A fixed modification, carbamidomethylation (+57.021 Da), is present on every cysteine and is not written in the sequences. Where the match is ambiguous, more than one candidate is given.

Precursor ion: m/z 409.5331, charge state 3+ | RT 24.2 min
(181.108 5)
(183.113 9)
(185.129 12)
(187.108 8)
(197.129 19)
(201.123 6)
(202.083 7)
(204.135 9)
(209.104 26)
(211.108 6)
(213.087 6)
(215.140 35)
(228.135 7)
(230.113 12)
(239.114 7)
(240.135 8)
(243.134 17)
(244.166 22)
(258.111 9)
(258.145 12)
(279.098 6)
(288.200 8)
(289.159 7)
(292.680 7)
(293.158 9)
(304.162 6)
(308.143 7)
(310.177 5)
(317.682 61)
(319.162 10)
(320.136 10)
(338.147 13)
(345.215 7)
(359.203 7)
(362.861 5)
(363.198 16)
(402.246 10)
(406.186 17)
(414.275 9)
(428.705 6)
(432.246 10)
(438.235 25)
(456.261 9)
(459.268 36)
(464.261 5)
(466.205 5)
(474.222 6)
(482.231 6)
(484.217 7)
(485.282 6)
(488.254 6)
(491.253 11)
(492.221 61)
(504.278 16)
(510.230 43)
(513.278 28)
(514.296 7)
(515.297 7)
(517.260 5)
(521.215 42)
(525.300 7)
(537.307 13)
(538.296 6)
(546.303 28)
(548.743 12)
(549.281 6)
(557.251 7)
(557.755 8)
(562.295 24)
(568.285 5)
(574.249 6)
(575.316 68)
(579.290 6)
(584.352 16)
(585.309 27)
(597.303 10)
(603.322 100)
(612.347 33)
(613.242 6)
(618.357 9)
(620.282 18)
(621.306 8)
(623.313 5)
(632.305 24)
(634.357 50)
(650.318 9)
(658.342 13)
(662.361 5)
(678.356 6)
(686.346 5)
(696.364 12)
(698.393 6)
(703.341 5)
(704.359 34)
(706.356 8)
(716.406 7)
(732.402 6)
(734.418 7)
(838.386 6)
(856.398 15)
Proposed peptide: LNE[Methyl]CVDHTPK
Probability: 40%
Peak identities: 211.108 b2-NH3, 228.135 b2, 244.166 y2, 345.215 y3, 428.705 y7++, 464.261 y4-H2O, 492.221 b8++, 548.743 y9-NH3++, 557.251 y9++, 557.755 y9++ isotope, 579.290 y5-H2O, 597.303 y5, 678.356 y6-H2O, 696.364 y6, 838.386 y7-H2O, 856.398 y7

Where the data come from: The sample analysed here came from Homo sapiens. Recorded for this sample: health: colorectal cancer. Digestion was done with trypsin. The mass spectrometer used was Q Exactive, with HCD as the fragmentation method.